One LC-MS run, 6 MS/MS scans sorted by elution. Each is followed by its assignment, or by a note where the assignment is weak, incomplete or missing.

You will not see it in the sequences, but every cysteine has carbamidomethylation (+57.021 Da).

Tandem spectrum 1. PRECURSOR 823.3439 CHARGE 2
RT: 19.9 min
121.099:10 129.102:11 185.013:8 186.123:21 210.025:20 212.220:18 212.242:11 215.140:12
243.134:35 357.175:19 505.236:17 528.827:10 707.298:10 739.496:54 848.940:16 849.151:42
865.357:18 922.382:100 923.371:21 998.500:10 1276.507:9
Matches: no reliable match

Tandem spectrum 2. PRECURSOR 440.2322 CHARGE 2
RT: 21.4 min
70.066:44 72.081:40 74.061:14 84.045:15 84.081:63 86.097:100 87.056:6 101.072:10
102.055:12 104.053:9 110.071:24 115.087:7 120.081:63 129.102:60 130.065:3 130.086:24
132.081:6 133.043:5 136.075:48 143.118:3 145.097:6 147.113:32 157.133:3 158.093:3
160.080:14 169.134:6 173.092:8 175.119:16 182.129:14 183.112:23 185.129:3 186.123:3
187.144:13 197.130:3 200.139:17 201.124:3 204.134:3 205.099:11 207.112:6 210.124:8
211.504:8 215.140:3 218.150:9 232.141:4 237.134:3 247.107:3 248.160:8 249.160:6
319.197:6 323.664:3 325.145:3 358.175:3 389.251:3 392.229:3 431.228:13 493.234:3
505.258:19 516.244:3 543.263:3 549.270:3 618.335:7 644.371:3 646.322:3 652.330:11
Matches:
* QVFGEATK 0.80
* none of these 0.20
Assigned peaks: 120.081 imm. F, 84.081 imm. K-NH3, 129.102 y1-H2O, 72.081 imm. V, 147.113 y1, 130.086 y1-NH3, 505.258 y5, 200.139 a2, 84.045 imm. E-H2O, 74.061 imm. T, 431.228 parent-H2O^2, 102.055 imm. E, 652.330 y6, 101.072 a1, 248.160 y2, 210.124 b2-H2O, 319.197 y3, 358.175 b3-NH3

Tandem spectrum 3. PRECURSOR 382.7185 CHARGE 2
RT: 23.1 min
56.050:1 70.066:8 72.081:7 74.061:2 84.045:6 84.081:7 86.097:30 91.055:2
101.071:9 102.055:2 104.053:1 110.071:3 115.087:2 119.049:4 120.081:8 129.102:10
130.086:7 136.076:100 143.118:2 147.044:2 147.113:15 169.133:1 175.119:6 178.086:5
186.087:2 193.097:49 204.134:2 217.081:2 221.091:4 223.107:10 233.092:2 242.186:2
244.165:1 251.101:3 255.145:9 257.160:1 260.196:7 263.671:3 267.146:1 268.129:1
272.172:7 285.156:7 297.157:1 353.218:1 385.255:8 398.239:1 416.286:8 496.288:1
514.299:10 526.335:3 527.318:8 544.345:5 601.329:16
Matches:
* GYQGVIK 0.60
* none of these 0.40
Assigned peaks: 136.076 imm. Y, 193.097 a2, 86.097 imm. L/I, 147.113 y1, 129.102 y1-H2O, 101.071 imm. Q, 527.318 y5-NH3, 416.286 y4, 84.081 imm. K-NH3, 260.196 y2, 72.081 imm. V, 285.156 internal-QGV, 130.086 y1-NH3, 84.045 imm. Q-NH3, 544.345 y5, 221.091 b2, 186.087 internal-QG, 242.186 y2-H2O, 398.239 internal-QGVI

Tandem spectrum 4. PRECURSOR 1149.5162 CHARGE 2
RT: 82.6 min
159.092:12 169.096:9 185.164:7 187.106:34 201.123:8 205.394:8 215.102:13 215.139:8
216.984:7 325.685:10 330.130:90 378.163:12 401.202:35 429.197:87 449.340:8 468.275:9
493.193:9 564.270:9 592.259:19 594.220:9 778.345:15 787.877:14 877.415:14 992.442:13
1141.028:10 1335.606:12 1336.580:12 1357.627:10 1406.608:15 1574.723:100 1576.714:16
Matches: no confident match

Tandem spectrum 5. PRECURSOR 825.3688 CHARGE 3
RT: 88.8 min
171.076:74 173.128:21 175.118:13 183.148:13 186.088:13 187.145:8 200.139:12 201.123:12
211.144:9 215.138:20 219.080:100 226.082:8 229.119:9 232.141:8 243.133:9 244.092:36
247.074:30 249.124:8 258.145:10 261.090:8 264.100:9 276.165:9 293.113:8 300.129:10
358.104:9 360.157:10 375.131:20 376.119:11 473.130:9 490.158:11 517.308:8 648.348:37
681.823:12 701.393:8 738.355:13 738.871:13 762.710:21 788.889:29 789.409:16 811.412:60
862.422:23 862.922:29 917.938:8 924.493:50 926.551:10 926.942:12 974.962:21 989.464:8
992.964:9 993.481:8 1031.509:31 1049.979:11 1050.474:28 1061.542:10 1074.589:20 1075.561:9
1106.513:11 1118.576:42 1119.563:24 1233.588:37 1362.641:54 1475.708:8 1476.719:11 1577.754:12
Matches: unknown

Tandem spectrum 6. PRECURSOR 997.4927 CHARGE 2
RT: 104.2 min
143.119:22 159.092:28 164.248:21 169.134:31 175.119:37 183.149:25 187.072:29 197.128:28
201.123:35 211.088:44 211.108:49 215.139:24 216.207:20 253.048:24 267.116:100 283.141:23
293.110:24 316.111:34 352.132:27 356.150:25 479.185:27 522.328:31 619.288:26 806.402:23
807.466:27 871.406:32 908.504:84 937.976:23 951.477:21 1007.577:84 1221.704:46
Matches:
* MYGEEYTLVTVADYVLK 0.90
Elemental formula: C92H140N18O29S | Bonds covered: 6 of 16
Assigned peaks: 267.116 a2, 1007.577 y9, 908.504 y8, 1221.704 y11, 316.111 internal-GEE, 522.328 y4, 807.466 y7, 352.132 b3

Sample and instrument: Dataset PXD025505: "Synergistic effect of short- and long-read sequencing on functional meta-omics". The study compares short-read, long-read and hybrid metagenomic assemblies for gene and protein prediction. For one human fecal sample from a healthy volunteer, metatranscriptomic and metaproteomic data were used to check the metagenome-based protein predictions. The single metaproteomic run is searched against the predicted protein databases. Proteins co-extracted from frozen feces (Qiagen AllPrep, APP buffer precipitation); 1 µg run into one SDS gel band, in-gel reduction, alkylation and trypsin digestion; nanoLC-MS/MS with a 120 min gradient on a Q Exactive HF, data-dependent top-10. Sample details: organism: human gut metagenome; material: feces; clinical group: healthy; extract: protein fraction from sequential DNA/RNA/protein extraction, in-gel tryptic digest. Digestion enzyme: trypsin. These spectra were measured on Q Exactive HF.